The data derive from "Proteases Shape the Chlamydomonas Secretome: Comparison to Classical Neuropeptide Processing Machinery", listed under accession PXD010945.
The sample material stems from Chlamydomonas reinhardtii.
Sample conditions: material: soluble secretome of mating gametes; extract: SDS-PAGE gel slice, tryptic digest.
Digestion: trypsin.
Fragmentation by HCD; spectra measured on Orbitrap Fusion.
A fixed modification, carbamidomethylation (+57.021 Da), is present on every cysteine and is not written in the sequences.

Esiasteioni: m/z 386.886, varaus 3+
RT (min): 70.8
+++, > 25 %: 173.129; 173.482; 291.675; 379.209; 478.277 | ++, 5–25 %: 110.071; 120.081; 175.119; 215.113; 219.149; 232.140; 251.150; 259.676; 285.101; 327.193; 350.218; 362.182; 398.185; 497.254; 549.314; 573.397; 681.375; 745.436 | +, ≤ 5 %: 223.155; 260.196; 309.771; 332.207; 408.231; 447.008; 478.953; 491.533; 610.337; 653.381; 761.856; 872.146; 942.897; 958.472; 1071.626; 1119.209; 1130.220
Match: VLHM(ox)LAVFGR - 0.99
Calculated mass: 1157.6379 Da
Explained intensity: 47%
Bond coverage: 7 of 9
Protein: Uncharacterized protein (CHLRE_16g680700v5, A8J3W1)
Residues: 2-11
Observed mass: 1157.636 Da
Peak annotations: 175.119 y1, 232.140 y2, 379.209 y3, 478.277 y4, 549.314 y5, 350.218 b3, 497.254 b4, 610.337 b5, 681.375 b6, 215.113 y2-NH3, 362.182 y3-NH3, 745.436 y7-CH4SO, 332.207 b3-H2O, 653.381 a6, 223.155 LH-CO internal, 251.150 LH internal, 285.101 HM(ox) internal, 398.185 LHM(ox) internal, 110.071 imm H, 120.081 imm F